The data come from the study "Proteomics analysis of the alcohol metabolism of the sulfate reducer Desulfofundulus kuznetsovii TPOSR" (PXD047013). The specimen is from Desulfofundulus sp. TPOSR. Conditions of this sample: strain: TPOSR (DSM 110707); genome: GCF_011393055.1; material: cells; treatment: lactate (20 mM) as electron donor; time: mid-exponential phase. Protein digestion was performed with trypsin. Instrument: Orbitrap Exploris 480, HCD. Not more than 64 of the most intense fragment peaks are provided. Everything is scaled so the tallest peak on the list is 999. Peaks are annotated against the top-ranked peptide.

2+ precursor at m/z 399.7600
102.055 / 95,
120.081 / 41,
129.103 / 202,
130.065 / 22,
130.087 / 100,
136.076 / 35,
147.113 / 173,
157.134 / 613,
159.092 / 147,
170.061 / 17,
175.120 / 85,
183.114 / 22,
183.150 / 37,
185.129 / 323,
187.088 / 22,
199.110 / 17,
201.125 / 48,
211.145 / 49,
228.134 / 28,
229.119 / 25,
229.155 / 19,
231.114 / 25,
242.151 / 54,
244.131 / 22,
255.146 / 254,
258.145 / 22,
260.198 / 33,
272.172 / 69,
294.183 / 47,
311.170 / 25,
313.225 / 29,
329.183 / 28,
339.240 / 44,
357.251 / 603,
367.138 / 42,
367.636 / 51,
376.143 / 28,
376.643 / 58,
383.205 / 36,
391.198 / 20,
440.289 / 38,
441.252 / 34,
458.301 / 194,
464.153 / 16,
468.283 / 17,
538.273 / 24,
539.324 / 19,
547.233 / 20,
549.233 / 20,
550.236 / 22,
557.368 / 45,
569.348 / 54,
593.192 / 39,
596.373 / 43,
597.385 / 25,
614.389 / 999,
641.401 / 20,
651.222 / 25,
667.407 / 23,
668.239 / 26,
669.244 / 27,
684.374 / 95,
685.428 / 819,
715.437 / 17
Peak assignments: y1-18 = 129.103 | y1-17 = 130.087 | y1 = 147.113 | a2 = 157.134 | internal-VT-18 = 183.114 | internal-PL-28 = 183.150 | b2 = 185.129 | internal-TP = 199.110 | internal-VT = 201.125 | internal-PL = 211.145 | internal-AGV = 228.134 | b3 = 242.151 | internal-GVT = 258.145 | y2 = 260.198 | internal-AGVT = 329.183 | y3-18 = 339.240 | y3 = 357.251 | y4-18 = 440.289 | y4 = 458.301 | b6 = 539.324 | y5 = 557.368 | y6 = 614.389 | y7 = 685.428
Proposed sequence: LAGVTPLK (99%)
Calculated mass: 797.5011 Da | Error: +5.5 ppm | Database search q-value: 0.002 | Cleavage: one end was not made by the enzyme | Order taken from the database: none